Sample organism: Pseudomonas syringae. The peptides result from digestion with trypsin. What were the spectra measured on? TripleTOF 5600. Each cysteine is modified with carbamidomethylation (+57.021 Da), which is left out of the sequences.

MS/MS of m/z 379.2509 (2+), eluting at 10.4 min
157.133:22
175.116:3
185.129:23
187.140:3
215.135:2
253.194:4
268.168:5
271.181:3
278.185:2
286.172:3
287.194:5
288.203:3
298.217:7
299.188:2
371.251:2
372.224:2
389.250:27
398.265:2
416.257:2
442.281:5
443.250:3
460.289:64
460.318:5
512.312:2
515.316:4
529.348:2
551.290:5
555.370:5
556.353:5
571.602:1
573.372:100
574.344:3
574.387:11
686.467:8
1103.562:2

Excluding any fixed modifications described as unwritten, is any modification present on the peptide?
Modifications to report: none.

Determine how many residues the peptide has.
The peptide is 7 residues long.

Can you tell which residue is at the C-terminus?
Arginine (R).

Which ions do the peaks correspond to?
157.13 = a2+, 175.12 = y1+, 185.13 = b2+, 271.18 = y2-NH3+, 278.19 = y5-H2O++, 287.19 = y5++, 288.20 = y2+, 298.22 = b3+, 372.22 = y3-NH3+, 389.25 = y3+, 442.28 = y4-H2O+, 460.29 = y4+, 555.37 = y5-H2O+, 556.35 = y5-NH3+, 573.37 = y5+, 686.47 = y6+

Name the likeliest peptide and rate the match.
ALLATIR
ID confidence: 99%

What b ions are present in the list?
b2 and b3.

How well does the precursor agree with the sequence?
Referenced to the computed m/z of 379.2502, the error is +1.9 ppm.

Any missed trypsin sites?
No, none.